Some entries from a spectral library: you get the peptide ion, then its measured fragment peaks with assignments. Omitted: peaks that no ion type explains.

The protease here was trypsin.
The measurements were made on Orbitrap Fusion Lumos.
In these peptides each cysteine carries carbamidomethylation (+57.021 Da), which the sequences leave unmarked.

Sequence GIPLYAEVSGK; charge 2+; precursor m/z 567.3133
(129.102 12%) [y1-H2O]
(130.086 4%) [y1-NH3]
(136.076 12%) [Y immonium]
(143.118 27%) [a2]
(147.113 9%) [y1]
(171.113 6%) [b2]
(173.092 7%) [internal AE-CO]
(183.149 51%) [internal IP-CO]
(201.087 10%) [internal AE]
(204.134 6%) [y2]
(211.144 28%) [internal IP]
(235.108 3%) [internal YA]
(268.165 3%) [b3]
(291.167 17%) [y3]
(300.156 3%) [internal AEV]
(364.151 7%) [internal YAE]
(374.208 6%) [internal PLY]
(390.236 12%) [y4]
(445.244 3%) [internal PLYA]
(519.277 10%) [y5]
(574.288 12%) [internal PLYAE]
(590.313 30%) [y6]
(673.354 5%) [internal PLYAEV]
(735.363 2%) [y7-H2O]
(753.377 100%) [y7]
(866.456 43%) [y8]
(963.511 83%) [y9]
ID confidence: confident

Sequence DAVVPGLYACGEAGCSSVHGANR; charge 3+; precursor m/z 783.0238
(159.076 10%) [a2]
(175.119 12%) [y1]
(187.071 58%) [b2]
(258.144 22%) [a3]
(268.165 48%) [internal PGL]
(277.644 13%) [y5 2+]
(286.140 100%) [b3]
(417.220 41%) [y4]
(431.227 13%) [internal PGLY]
(502.268 13%) [internal PGLYA]
(554.277 50%) [y5]
(740.373 16%) [y7]
(827.413 16%) [y8]
(987.446 21%) [y9]
(1044.458 72%) [y10]
(1115.490 66%) [y11]
(1301.562 78%) [y13]
(1461.584 78%) [y14]
(1532.642 18%) [y15]
(1695.689 52%) [y16]
(1962.848 65%) [y19]
ID confidence: confident

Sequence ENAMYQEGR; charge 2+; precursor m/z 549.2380
(136.076 19%) [Y immonium]
(158.092 11%) [y1-NH3]
(175.119 82%) [y1]
(226.082 17%) [b2-H2O]
(244.092 17%) [b2]
(297.120 16%) [b3-H2O]
(361.186 11%) [y3]
(472.209 14%) [y4-NH3]
(489.243 24%) [y4]
(652.307 100%) [y5]
(783.347 47%) [y6]
(854.382 40%) [y7]
ID confidence: confident

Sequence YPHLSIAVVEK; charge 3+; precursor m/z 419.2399
(129.102 37%) [y1-H2O]
(130.086 22%) [y1-NH3]
(136.076 100%) [Y immonium]
(143.117 16%) [internal AV-CO]
(147.112 50%) [y1]
(171.113 19%) [internal AV]
(171.149 11%) [internal VV-CO]
(185.128 6%) [internal IA]
(199.144 9%) [internal VV]
(201.123 18%) [internal LS]
(223.156 10%) [internal HL-CO]
(229.118 12%) [internal VE]
(235.118 49%) [internal PH]
(251.150 28%) [internal HL]
(258.144 52%) [y2-H2O]
(270.181 8%) [internal AVV]
(276.155 42%) [y2]
(320.172 9%) [internal HLS-H2O]
(338.183 11%) [internal HLS]
(375.223 62%) [y3]
(398.182 17%) [b3]
(435.234 9%) [internal PHLS]
(474.291 30%) [y4]
(545.328 33%) [y5]
(580.290 18%) [b5-H2O]
(598.293 23%) [b5]
(619.350 11%) [internal PHLSIA]
(693.371 6%) [b6-H2O]
(711.373 6%) [b6]
(745.443 6%) [y7]
(782.409 7%) [b7]
(858.524 11%) [y8]
(995.583 13%) [y9]
ID confidence: confident